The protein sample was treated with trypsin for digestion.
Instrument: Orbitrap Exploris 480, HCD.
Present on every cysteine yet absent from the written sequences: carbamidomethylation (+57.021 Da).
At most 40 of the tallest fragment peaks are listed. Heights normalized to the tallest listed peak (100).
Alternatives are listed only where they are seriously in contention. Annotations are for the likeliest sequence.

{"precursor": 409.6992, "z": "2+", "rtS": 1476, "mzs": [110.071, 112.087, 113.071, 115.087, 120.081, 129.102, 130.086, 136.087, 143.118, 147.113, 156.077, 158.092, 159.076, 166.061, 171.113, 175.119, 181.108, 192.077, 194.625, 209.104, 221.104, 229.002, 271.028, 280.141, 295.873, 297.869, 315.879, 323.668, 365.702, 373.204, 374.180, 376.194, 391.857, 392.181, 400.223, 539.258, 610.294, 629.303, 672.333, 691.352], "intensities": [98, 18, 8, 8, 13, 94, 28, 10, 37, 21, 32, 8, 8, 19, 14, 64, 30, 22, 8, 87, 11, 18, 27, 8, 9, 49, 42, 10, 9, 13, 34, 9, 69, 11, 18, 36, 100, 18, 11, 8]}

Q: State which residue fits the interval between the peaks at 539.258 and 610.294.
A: The interval measures 71.036 and matches alanine (A), residue mass 71.037.

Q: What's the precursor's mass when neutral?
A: (m/z − 1.00728) × 2 = 817.384 Da.

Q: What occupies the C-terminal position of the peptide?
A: It is arginine (R).

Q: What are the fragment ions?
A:
175.119 → y1 +R
376.194 → y3 +SN
539.258 → y4 +Y
610.294 → y5 +A
374.180 → y6^2 +H
209.104 → b2 +AH
280.141 → b3 +A
158.092 → y1-NH3
181.108 → a2
110.071 → imm H
112.087 → imm R-NH3

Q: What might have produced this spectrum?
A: AHAYSNR
Confidence: 99%

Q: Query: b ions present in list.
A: b2 and b3.